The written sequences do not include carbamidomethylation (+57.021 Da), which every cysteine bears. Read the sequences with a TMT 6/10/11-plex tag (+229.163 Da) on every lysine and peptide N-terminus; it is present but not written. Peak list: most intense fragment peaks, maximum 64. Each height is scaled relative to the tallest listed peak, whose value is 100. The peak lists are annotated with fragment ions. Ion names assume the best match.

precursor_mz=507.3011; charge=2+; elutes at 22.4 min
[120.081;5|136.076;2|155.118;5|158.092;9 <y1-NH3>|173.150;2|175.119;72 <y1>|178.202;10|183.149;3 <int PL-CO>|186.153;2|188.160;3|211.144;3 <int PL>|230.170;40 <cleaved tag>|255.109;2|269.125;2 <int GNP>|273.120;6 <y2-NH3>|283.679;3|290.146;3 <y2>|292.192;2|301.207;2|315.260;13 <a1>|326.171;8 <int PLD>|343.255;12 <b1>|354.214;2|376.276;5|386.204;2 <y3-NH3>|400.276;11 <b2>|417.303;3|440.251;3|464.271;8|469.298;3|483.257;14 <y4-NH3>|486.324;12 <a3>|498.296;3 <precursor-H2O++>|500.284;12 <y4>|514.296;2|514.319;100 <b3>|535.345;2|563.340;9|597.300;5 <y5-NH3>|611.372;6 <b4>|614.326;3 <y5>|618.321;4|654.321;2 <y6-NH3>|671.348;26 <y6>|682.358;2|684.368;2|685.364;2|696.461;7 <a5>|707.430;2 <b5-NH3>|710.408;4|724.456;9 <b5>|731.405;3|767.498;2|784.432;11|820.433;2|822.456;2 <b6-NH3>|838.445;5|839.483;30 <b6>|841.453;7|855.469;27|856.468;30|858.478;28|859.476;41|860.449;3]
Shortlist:
#1 IGNPLDR (very high, 99%)
Formula: C41[13C]4H77N12[15N]O13
Explained intensity: 63%
Protein: Cytosolic 10-formyltetrahydrofolate dehydrogenase (Aldh1l1, Q8R0Y6)
Order taken from the database: none

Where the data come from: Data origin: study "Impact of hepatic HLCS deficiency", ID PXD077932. Sample: Mus musculus. Experimental condition: run type: fraction series; material: liver; genotype: Hlcs floxed; time: 24 h fasted; tmt mix: eGFP-injected control and iCre-injected Hlcs liver knockout; fraction: 1. Digestion protease: trypsin. Recorded with HCD fragmentation (instrument: Orbitrap Fusion Lumos).